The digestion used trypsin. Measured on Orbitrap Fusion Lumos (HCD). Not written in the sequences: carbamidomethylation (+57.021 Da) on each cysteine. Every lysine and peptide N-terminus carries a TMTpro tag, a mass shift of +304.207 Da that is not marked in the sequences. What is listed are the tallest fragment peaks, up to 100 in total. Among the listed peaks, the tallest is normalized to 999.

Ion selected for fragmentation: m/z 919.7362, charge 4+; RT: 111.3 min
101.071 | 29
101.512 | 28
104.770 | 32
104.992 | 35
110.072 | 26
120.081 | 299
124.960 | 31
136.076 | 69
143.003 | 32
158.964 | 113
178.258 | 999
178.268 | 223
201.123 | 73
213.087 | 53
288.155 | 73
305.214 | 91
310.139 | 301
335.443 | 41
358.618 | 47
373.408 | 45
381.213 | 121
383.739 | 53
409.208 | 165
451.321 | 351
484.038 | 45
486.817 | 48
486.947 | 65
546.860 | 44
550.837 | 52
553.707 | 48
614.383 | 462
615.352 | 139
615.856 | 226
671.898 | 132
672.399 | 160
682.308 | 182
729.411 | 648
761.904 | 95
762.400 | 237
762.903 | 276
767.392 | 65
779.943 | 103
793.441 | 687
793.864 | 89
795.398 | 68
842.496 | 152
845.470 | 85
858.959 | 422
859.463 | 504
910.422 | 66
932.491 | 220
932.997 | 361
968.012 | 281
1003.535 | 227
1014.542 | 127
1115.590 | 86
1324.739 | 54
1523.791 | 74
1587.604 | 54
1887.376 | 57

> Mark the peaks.
451.321,y1
614.383,y2
729.411,y3
842.496,y4
1014.542,y6
1115.590,y7
1523.791,y11
762.400,y11^2+
550.837,b4^2+
615.352,b5^2+
671.898,b6^2+
793.441,b8^2+
858.959,b9^2+
932.491,b10^2+
968.012,b11^2+
1003.535,b12^2+
201.123,int(VT)
213.087,int(PD)
310.139,int(PPD)
409.208,int(PPDV)
101.071,immonium Q
120.081,immonium F
136.076,immonium Y
305.214,whole tag
672.399,b6^2+ isotope
762.903,y11^2+ isotope
859.463,b9^2+ isotope
932.997,b10^2+ isotope

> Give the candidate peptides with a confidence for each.
FSKEEIDQMFAAFPPDVTGN(+0.98)LDYK 98%